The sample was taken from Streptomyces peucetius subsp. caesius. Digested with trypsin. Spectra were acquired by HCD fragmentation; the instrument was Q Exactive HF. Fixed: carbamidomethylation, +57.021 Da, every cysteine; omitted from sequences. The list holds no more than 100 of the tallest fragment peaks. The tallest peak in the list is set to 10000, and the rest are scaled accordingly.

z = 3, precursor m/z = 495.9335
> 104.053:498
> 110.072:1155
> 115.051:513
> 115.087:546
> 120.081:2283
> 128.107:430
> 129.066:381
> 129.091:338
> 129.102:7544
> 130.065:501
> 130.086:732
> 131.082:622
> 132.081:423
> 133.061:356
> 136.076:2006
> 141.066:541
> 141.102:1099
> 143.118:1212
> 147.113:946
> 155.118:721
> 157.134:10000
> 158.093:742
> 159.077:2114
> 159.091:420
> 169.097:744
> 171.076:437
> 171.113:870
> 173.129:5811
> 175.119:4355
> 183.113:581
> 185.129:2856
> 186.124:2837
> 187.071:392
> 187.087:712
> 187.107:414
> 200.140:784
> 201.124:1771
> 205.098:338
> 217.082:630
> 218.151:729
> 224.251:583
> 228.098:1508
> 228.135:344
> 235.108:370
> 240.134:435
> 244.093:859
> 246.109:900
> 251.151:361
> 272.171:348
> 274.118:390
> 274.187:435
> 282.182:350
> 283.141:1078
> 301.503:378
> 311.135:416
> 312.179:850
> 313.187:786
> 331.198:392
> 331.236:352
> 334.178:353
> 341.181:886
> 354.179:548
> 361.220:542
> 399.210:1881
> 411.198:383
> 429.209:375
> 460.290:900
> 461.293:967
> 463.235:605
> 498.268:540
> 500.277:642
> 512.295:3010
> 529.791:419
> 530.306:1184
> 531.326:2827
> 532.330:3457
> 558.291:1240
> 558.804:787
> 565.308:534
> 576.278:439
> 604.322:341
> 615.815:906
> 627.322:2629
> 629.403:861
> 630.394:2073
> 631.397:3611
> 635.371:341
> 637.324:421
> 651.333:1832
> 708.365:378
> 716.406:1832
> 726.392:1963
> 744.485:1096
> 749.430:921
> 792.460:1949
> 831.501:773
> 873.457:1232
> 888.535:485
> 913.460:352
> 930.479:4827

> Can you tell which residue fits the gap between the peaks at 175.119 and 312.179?
The gap is 137.060, which matches histidine (H), residue mass 137.059.

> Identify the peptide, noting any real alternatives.
ALADGKGFVDLSHR (very high, 99%)

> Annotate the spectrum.
175.119 → y1
312.179 → y2
399.210 → y3
512.295 → y4
627.322 → y5
726.392 → y6
873.457 → y7
930.479 → y8
529.791 → y9 2+
615.815 → y11 2+
651.333 → y12 2+
185.129 → b2
158.093 → y1-NH3
913.460 → y8-NH3
157.134 → a2
244.093 → ADG internal
110.072 → immonium H
120.081 → immonium F
Probably mixed in: TGSLVAVSVR/2 at m/z 494.80, with b2 159.077, b3 246.109, y2 274.187, y3 361.220, y4 460.290, y5 531.326, y6 630.394